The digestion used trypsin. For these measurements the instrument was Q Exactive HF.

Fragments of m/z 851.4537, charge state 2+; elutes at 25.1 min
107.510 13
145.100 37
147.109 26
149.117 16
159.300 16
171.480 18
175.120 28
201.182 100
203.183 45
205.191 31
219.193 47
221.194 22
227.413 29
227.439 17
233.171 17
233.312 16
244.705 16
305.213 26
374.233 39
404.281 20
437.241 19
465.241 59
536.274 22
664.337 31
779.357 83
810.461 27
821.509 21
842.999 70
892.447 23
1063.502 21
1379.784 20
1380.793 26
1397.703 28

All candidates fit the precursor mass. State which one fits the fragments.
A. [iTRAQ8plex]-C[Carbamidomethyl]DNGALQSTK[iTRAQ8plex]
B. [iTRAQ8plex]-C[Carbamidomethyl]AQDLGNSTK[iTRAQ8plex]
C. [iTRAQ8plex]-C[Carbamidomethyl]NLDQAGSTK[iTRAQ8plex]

Which one? B, [iTRAQ8plex]-C[Carbamidomethyl]AQDLGNSTK[iTRAQ8plex]. Compare the matched b and y ions: 2 for A, 7 for B and 2 for C.

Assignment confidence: confident
Labelled peaks: b4 (779.357); b1 (465.241); b3 (664.337); y5 (810.461); cleaved tag (305.213); b5 (892.447); b2 (536.274); b7 (1063.502); a1 (437.241)